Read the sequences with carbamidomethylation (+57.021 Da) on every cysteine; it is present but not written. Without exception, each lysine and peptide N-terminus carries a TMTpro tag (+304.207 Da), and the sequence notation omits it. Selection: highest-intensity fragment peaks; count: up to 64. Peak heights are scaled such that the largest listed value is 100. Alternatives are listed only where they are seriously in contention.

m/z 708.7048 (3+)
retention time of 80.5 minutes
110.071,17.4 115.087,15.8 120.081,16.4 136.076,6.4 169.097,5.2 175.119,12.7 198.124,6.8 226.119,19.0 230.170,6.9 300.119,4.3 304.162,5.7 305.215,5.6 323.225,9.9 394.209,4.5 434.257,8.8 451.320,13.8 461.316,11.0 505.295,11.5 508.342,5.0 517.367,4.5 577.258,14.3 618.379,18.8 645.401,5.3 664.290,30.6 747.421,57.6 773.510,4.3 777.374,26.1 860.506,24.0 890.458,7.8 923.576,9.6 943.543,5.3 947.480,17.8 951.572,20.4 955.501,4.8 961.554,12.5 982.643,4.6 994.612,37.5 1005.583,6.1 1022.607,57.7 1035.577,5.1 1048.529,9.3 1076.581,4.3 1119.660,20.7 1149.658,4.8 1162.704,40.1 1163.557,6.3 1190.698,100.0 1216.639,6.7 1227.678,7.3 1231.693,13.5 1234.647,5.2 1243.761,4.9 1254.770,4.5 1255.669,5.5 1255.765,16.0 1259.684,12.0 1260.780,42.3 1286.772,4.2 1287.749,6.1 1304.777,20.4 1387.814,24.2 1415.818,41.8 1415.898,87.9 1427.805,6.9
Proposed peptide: EALELTDTGLLSGSEER
P(correct): 99%
Runners-up: none
Elemental formula: C83[13C]7H151N21[15N]2O35 | Monoisotopic mass: 2123.0918 Da | Matched intensity: 28% | Bonds covered: 14 of 16 | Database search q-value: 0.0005 | Measured neutral mass: 2123.093 Da
Annotated peaks: 175.119 y1, 304.162 y2, 305.215 intact tag, 434.257 b1, 505.295 b2, 577.258 y5, 618.379 b3, 664.290 y6, 747.421 b4, 777.374 y7, 860.506 b5, 890.458 y8, 943.543 b6-H2O, 947.480 y9, 961.554 b6, 1048.529 y10, 1076.581 b7, 1163.557 y11, 1216.639 b9-H2O, 1234.647 b9

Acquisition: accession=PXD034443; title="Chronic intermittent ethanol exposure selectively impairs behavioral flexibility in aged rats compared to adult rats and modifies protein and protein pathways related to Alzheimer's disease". Organism: Rattus norvegicus. The sample: material: hippocampus; time: young adult (8 weeks old at start); tmt mix: ethanol gavage and water gavage rats; fraction: 13. enzyme=trypsin. Analysis was carried out on Q Exactive HF.